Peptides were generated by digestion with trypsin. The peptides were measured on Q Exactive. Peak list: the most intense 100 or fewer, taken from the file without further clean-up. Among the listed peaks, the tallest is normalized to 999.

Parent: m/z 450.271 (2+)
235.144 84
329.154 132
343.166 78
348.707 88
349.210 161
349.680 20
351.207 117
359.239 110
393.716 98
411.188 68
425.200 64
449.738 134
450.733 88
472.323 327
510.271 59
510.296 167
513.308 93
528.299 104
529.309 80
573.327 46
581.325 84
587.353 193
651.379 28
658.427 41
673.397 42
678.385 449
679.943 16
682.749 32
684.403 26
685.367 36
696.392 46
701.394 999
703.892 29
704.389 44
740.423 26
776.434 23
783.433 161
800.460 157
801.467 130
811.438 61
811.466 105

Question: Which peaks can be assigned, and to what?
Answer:
y3	359.24
y4	472.32
y5	587.35
y6	701.39
y7	800.46
y7-NH3	783.43
b4-NH3	411.19
y7 13C	801.47

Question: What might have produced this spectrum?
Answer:
1) VVNDIIAR	99%